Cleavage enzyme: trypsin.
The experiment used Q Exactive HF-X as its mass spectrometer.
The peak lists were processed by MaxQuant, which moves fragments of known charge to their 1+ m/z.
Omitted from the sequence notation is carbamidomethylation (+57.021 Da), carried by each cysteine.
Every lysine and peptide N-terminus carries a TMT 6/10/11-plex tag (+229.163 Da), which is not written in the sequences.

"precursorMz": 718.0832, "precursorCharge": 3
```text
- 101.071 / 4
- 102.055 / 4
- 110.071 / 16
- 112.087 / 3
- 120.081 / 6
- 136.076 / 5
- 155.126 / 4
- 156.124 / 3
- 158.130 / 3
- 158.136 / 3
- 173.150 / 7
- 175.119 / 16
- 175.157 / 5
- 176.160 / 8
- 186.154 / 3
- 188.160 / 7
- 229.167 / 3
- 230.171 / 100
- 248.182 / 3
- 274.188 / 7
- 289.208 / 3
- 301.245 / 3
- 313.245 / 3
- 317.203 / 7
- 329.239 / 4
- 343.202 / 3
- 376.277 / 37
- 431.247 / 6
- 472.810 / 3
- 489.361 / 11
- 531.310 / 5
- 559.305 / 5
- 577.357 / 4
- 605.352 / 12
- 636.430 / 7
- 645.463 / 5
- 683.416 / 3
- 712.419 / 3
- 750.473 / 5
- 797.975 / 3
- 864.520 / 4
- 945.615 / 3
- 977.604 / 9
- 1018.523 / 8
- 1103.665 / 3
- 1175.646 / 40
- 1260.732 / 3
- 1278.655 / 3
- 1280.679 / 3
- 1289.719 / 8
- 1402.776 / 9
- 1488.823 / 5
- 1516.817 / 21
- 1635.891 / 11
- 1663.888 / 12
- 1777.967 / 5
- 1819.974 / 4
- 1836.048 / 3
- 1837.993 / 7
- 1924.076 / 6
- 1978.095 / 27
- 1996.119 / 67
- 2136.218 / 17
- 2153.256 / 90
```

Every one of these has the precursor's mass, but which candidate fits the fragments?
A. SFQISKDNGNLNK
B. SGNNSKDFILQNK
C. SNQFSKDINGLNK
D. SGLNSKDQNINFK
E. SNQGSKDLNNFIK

Choice E (SNQGSKDLNNFIK). Matched b and y ions: 3 for A, 3 for B, 5 for C, 6 for D and 14 for E.

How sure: very strong
Assigned peaks:
ion	m/z
imm Q	101.071
imm F	120.081
intact tag	230.171
a1	289.208
b1	317.203
y1	376.277
b2	431.247
y2	489.361
a3	531.310
b3	559.305
y3	636.430
y4	750.473
y5	864.520
y6	977.604
b7	1175.646
b9	1402.776
a10	1488.823
b10	1516.817
a11	1635.891
b11	1663.888
y12	1836.048